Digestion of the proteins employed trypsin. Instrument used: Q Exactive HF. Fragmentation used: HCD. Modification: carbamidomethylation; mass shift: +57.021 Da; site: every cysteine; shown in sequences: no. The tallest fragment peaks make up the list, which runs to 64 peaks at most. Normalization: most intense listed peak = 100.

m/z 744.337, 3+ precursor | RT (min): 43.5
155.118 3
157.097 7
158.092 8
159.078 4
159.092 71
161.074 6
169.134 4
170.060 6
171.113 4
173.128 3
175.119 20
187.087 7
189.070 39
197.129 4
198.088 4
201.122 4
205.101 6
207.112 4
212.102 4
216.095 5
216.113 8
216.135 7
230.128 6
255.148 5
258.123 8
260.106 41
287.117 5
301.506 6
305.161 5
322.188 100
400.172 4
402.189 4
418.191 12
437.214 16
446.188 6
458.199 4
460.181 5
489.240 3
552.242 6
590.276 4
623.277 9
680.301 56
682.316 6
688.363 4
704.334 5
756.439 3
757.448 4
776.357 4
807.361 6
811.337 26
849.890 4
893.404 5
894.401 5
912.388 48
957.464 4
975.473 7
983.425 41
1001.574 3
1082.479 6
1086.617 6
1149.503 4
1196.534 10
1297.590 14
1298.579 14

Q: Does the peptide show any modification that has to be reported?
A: None.

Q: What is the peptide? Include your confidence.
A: MGAWSADSKTNVATMGADDFR
ID confidence: confident

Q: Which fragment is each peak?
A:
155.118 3 unknown
157.097 7 unknown
158.092 8 y1-NH3
159.078 4 internal-SA
159.092 71 imm W
161.074 6 a2
169.134 4 unknown
170.060 6 unknown
171.113 4 internal-VA
173.128 3 unknown
175.119 20 y1
187.087 7 unknown
189.070 39 b2
197.129 4 unknown
198.088 4 unknown
201.122 4 unknown
205.101 6 unknown
207.112 4 unknown
212.102 4 unknown
216.095 5 unknown
216.113 8 unknown
216.135 7 internal-SK
230.128 6 internal-AW-CO
255.148 5 unknown
258.123 8 internal-AW
260.106 41 b3
287.117 5 unknown
301.506 6 unknown
305.161 5 y2-NH3
322.188 100 y2
400.172 4 unknown
402.189 4 unknown
418.191 12 a4
437.214 16 y3
446.188 6 b4
458.199 4 unknown
460.181 5 internal-WSAD
489.240 3 unknown
552.242 6 y4
590.276 4 unknown
623.277 9 y5
680.301 56 y6
682.316 6 unknown
688.363 4 unknown
704.334 5 y13-H2O^2
756.439 3 unknown
757.448 4 unknown
776.357 4 b15^2
807.361 6 unknown
811.337 26 y7
849.890 4 y16^2
893.404 5 y17^2
894.401 5 unknown
912.388 48 y8
957.464 4 unknown
975.473 7 unknown
983.425 41 y9
1001.574 3 unknown
1082.479 6 y10
1086.617 6 unknown
1149.503 4 b11
1196.534 10 y11
1297.590 14 y12
1298.579 14 unknown

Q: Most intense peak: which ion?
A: For m/z 322.188, the assignment is y2: the last 2 residues (FR), charge 1+.

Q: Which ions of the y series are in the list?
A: y1, y2, y3, y4, y5, y6, y7, y8, y9, y10, y11, y12, y16 and y17.

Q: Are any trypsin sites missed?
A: Yes; the enzyme missed 1, after K9.